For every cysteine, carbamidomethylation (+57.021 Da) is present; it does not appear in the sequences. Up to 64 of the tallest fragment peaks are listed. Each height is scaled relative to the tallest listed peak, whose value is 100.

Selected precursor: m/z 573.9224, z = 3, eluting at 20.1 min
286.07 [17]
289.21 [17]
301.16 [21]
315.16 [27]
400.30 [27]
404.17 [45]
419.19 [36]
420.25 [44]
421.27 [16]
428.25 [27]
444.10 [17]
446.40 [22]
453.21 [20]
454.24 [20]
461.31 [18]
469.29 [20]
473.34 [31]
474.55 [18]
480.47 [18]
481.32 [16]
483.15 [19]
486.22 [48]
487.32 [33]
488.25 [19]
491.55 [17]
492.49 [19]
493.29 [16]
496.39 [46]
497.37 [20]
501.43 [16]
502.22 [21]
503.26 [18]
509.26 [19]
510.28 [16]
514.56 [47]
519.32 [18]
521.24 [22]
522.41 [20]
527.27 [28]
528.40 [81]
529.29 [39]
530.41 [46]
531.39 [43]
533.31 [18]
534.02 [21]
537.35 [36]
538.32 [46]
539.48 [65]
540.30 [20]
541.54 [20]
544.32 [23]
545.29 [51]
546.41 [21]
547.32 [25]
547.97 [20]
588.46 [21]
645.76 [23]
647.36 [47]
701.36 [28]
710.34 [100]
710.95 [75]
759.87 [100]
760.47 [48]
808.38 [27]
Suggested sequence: NSVEDDRDAAAGDTQR
P(correct): 99%
PTMs: none
Monoisotopic mass: 1718.7456 Da
Bonds covered: 7 of 15
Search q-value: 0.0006
Neutral mass: 1718.745 Da
Identified fragments: b3 301.16; y3 404.17; y4 519.32; b5-H2O 527.27; b10²⁺ 537.35; b5 545.29; b5 iso1 546.41; y11²⁺ 588.46; y12²⁺ 645.76; y6 647.36; y13²⁺ 710.34; y14²⁺ 759.87

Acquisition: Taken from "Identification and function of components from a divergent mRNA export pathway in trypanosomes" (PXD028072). This one is from Trypanosoma cruzi Dm28c. Cleaved with trypsin. Data were collected on LTQ Orbitrap XL ETD. MS2 resolution: low (0.5 m/z tolerance).